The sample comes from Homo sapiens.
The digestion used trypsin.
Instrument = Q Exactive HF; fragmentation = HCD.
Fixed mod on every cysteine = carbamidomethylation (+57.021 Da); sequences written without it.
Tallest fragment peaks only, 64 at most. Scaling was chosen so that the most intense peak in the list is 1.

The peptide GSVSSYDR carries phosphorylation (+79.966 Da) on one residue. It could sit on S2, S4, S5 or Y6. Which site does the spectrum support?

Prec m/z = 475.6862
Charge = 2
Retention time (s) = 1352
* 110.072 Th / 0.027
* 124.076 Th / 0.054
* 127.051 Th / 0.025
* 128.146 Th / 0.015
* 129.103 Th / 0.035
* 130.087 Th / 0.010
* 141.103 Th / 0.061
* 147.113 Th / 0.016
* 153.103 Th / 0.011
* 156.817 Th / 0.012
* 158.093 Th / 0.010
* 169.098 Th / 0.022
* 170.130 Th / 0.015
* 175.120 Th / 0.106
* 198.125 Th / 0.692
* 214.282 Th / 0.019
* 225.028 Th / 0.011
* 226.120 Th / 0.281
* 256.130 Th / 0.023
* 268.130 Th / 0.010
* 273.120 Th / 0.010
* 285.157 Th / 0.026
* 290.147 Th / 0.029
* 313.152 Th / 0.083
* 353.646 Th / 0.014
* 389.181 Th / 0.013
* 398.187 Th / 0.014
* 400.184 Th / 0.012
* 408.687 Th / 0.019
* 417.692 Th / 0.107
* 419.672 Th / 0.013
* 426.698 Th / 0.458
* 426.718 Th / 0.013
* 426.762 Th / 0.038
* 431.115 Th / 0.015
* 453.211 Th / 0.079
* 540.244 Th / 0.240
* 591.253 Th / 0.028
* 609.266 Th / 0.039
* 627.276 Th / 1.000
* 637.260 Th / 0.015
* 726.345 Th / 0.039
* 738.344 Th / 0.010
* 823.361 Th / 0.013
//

The modified site is S2, giving GS(+79.97)VSSYDR. Supporting ion data: b2 at 225.028, y5 at 627.276 and y6 at 726.345. Fit: S2, not S4. The assignment to S2 agrees with y4 at 540.244, y5 at 627.276 and y6 at 726.345, while the assignment to S5 does not. The ion evidence from y3 at 453.211, y4 at 540.244 and y5 at 627.276 matches a modified S2 and not a modification on Y6.

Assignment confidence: 99%
Annotated peaks:
y1	175.120
y2	290.147
y3	453.211
y4	540.244
y5	627.276
y6	726.345
b2	225.028
y1-NH3	158.093
y2-NH3	273.120
y5-H2O	609.266
y7-H3PO4++	398.187
b2-H3PO4	127.051
b3-H3PO4	226.120
b4-H3PO4	313.152
b5-H3PO4	400.184
precursor-H3PO4++	426.698